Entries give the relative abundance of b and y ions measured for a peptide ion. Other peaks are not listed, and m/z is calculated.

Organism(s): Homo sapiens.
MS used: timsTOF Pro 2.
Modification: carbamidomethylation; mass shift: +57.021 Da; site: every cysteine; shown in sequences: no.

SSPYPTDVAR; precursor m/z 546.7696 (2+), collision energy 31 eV
<peaks>
658.352  100 y6+
345.224  36 y3+
435.187  20 b4+
460.251  20 y4+
918.420  16 b9+
821.415  12 y7+
561.299  8 y5+
918.468  7 y8+
</peaks>

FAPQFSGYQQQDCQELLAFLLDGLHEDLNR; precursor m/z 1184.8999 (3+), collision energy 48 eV
<peaks>
591.299  100 y10++
783.374  43 y6+
1555.238  34 y26++
1282.585  28 b11+
896.458  27 y7+
517.273  26 y4+
591.293  24 b5+
1438.188  20 y24++
721.375  19 y12++
1667.793  19 y28++
402.246  15 y3+
1200.087  15 y20++
1619.267  8 y27++
735.346  7 b7+
1068.507  6 y9+
</peaks>

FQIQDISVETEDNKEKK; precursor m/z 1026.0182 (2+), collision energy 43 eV
<peaks>
389.218  100 b3+
632.304  77 b5+
1120.548  75 y9+
890.458  52 y7+
1060.531  50 b9+
1219.616  42 y10+
276.134  35 b2+
1306.649  20 y11+
1419.733  18 y12+
646.388  17 y5+
1405.648  17 b12+
</peaks>

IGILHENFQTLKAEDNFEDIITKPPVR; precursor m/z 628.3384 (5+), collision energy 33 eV
<peaks>
468.293  100 y4+
697.893  62 b12++
1038.631  46 y9+
596.388  37 y5+
584.340  27 y10++
534.340  26 b5+
810.520  24 y7+
697.436  13 y6+
777.425  13 b7+
</peaks>